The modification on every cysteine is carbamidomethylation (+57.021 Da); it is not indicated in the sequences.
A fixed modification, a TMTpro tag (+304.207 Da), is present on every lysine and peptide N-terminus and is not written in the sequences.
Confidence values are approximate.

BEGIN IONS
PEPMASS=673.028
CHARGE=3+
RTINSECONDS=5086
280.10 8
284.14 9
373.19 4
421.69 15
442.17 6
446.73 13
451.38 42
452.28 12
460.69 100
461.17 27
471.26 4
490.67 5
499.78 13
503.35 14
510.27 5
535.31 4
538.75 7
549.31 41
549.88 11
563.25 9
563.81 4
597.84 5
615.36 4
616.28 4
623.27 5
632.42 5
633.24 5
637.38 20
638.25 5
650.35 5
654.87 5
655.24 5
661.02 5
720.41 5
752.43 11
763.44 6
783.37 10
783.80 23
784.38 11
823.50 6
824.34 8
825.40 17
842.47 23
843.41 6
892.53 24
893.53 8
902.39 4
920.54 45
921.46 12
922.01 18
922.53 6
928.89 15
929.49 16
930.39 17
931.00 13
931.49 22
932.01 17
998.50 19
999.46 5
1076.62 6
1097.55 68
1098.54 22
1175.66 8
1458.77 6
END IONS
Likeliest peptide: WGTAYDVPADWK (0.99)
Modifications: only the fixed ones; Calculated mass: 2016.0602 Da; Bond coverage: 7 of 11; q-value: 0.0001; From protein: DUF8017 domain-containing protein (KY5_1024, A0A291Q358); Stretches of unproven order: W1-A4, Y5-D6
Assigned peaks:
y(1): 451.38
y(1) iso1: 452.28
y(5)²⁺: 460.69
b(6)²⁺: 499.78
y(6)²⁺: 510.27
b(7)²⁺: 549.31
b(8)²⁺: 597.84
b(9)²⁺: 633.24
y(2): 637.38
y(2) iso1: 638.25
b(4): 720.41
y(3): 752.43
b(11)²⁺: 783.80
y(4): 823.50
y(5): 920.54
y(5) iso1: 921.46
b(6): 998.50
b(6) iso1: 999.46
b(7): 1097.55
b(7) iso1: 1098.54

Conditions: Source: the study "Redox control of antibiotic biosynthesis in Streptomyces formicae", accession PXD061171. The material is from Streptomyces formicae. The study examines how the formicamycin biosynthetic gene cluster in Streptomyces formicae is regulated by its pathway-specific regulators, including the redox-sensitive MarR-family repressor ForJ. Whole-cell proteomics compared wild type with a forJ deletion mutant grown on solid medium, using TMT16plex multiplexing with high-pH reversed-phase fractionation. The sample: material: whole-cell biomass; medium: SFM agar; time: 5 days growth. The digestion used trypsin. Acquisition: CID on Orbitrap Eclipse. Fragment masses are of low resolution, good to about 0.5 m/z.